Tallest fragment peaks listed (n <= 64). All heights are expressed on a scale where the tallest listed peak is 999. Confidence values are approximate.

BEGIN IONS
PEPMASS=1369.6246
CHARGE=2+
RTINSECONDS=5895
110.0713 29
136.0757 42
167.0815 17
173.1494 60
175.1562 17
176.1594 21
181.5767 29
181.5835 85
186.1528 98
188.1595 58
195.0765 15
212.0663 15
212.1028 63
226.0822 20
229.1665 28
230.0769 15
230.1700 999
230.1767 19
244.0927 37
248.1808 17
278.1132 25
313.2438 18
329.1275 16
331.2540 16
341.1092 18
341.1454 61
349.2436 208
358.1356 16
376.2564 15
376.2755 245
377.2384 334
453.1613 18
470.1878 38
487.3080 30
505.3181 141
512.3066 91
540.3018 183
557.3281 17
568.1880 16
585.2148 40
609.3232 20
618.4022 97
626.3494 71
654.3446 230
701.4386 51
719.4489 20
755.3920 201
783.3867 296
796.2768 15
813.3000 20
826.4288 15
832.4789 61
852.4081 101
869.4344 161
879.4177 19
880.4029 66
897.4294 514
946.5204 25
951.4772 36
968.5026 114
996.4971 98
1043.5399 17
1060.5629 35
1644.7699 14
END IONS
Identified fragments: 376.2755 = y1; 505.3181 = y2; 618.4022 = y3; 377.2384 = b1; 540.3018 = b2; 654.3446 = b3; 783.3867 = b4; 897.4294 = b5; 996.4971 = b6; 487.3080 = y2-H2O; 701.4386 = y4-H3PO4; 832.4789 = y5-H3PO4; 946.5204 = y6-H3PO4; 1060.5629 = y7-H3PO4; 1644.7699 = y12-H3PO4; 879.4177 = b5-H2O; 880.4029 = b5-NH3; 349.2436 = a1; 512.3066 = a2; 626.3494 = a3; 755.3920 = a4; 869.4344 = a5; 968.5026 = a6; 212.1028 = internal PN; 226.0822 = internal NE-H2O; 230.0769 = internal DN; 244.0927 = internal NE; 278.1132 = internal YN; 341.1454 = internal PNE; 358.1356 = internal NEN; 470.1878 = internal PNEE; 585.2148 = internal PNEED; 136.0757 = imm Y; 230.1700 = tag ion
Rank 1: [TMT6plex]-FYNENVPNEEDNNMT[Phospho]IEK[TMT6plex] (0.99)
Mods: a TMT 6/10/11-plex tag on the N-terminus, phosphorylation on T15 and a TMT 6/10/11-plex tag on K18; Mass error: -0.1 ppm; Share of listed intensity explained: 84%; Cleavages seen: 9 of 17; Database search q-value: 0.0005; Protein: Protein kinase, putative (PF3D7_0724600, Q8IBK6); Position in protein: 568-585; Observed mass: 2737.235 Da; Stretches of unproven order: P7-T15

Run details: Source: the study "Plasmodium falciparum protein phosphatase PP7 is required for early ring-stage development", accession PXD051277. Species of origin: Plasmodium falciparum 3D7. The sample: strain: 3D7 DiCre PP7-HA:loxP; material: schizonts (saponin-lysed parasite pellet); medium: RPMI 1640 with Albumax II in human erythrocytes; extract: SMOAC phosphopeptide enrichment, basic reversed-phase fractionation; tmt channels: vehicle (DMSO) vs rapamycin-induced PP7 disruption, 5 each; fraction: fraction 4. The digestion used trypsin. Instrument: Orbitrap Eclipse; fragmentation: HCD.